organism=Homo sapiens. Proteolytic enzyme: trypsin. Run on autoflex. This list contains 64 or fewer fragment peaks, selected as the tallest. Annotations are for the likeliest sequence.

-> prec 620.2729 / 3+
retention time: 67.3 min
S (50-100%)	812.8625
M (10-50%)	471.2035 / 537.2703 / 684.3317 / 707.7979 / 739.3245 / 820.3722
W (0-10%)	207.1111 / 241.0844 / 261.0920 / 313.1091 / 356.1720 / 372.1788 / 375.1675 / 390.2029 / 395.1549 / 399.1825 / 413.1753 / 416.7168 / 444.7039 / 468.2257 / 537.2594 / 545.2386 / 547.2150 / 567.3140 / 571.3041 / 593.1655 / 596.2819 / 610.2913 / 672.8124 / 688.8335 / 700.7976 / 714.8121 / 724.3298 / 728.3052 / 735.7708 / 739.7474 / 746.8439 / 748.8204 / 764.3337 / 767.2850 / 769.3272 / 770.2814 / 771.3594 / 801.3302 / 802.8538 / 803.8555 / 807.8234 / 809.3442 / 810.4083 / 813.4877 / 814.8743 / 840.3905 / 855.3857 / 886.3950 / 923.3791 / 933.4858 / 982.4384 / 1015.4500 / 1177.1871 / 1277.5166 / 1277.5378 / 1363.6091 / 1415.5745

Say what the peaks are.
390.2029 y4; 537.2703 y5 +F; 684.3317 y6 +F; 771.3594 y7 +S; 886.3950 y8 +N(deam); 1015.4500 y9 +E; 1277.5378 y11 +FD; 707.7979 y12^2+ +H; 764.3337 y13^2+ +L; 812.8625 y14^2+ +P; 803.8555 y14-H2O^2+; 207.1111 a2

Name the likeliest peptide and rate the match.
SFPLHFDEN(deam)SFFAGDK
Match probability: 0.98